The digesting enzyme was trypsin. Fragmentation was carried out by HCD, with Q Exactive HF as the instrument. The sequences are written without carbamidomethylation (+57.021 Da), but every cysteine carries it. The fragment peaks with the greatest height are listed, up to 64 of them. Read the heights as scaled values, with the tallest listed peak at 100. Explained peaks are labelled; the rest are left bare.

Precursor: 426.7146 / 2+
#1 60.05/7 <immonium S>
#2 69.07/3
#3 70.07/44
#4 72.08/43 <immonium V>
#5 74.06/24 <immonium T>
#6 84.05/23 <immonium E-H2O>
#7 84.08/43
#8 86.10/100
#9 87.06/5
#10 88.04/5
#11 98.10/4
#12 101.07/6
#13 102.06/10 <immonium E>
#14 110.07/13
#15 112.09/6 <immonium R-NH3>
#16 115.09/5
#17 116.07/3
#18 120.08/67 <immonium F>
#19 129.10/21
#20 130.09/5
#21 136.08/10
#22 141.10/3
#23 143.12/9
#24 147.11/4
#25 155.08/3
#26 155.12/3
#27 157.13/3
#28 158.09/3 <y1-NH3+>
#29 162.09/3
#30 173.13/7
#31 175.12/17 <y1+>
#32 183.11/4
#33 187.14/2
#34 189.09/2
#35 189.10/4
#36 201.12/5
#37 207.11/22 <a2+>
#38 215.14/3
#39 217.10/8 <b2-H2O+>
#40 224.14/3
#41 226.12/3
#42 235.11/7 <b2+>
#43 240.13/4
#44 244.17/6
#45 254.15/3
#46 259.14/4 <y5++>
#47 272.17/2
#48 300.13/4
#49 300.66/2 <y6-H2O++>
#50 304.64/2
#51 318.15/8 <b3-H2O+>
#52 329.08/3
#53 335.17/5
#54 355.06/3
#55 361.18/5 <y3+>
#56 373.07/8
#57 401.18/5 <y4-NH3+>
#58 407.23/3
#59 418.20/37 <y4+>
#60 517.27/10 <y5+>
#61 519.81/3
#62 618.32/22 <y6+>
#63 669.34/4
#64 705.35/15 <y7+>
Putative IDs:
1) FSTVGGER - 99%
Chemical formula: C36H57N11O13 | Precursor error: +1.1 ppm | Explained intensity: 48% | Neutral mass: 851.415 Da